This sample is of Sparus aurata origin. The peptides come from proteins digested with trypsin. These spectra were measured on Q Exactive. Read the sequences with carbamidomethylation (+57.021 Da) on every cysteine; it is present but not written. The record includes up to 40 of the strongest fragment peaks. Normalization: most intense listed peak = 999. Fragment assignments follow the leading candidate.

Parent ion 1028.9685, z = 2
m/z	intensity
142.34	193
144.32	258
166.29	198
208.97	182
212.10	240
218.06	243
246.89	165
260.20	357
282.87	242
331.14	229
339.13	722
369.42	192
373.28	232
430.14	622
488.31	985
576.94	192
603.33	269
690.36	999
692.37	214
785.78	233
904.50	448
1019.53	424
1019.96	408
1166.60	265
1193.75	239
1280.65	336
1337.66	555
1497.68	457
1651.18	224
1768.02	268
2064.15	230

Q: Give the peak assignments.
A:
ion	m/z
y2+ +IK	260.20
y3+ +L	373.28
y4+ +D	488.31
y5+ +N(+0.98)	603.33
y6+ +S	690.36
y8+ +TI	904.50
y9+ +D	1019.53
y10+ +F	1166.60
y11+ +N	1280.65
y12+ +G	1337.66
y13+ +C	1497.68
b2-H2O+	212.10
b4-NH3+	430.14
precursor-H2O++	1019.96
internal-CG	218.06
internal-CGL	331.14

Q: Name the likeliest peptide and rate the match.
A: QTCGLCGNFDTISN(+0.98)DLIK
Certainty: near certain
Alternatives: none